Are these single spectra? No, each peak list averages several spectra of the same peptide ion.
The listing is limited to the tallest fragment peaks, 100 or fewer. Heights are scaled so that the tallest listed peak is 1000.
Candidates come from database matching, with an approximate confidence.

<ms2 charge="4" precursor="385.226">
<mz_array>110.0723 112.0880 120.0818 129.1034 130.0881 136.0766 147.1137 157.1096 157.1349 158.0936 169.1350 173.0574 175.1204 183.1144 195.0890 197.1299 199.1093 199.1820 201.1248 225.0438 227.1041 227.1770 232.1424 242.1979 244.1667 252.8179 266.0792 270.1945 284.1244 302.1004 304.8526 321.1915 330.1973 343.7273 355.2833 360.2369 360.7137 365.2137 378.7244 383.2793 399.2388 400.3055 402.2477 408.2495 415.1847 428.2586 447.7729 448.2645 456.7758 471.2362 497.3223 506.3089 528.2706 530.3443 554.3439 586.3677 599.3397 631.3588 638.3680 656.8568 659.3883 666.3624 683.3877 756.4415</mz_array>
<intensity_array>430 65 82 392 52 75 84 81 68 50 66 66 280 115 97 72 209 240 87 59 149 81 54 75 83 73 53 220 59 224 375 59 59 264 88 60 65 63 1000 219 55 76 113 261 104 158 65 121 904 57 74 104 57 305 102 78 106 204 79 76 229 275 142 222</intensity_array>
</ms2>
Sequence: RIINGEVPEGLKGR
Chance of being right: 0.99
PTMs: none; Share of listed intensity explained: 40%; Taxon: Escherichia coli; Order not fixed by the main ion series: R1-I2, G10-L11
Labelled peaks:
imm(R-NH3)	112.0880
y1-H2O	157.1096
y1-NH3	158.0936
y1	175.1204
y2	232.1424
a2	242.1979
y7 3+	252.8179
b2	270.1945
int PEG	284.1244
y6-H2O 2+	321.1915
y6 2+	330.1973
a3	355.2833
y3	360.2369
y7 2+	378.7244
b3	383.2793
y8 2+	428.2586
b4	497.3223
y5	530.3443
b5	554.3439
y6	659.3883
b6-NH3	666.3624
b6	683.3877
y7	756.4415

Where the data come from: The specimen is from Escherichia coli. Method used for fragmentation: HCD.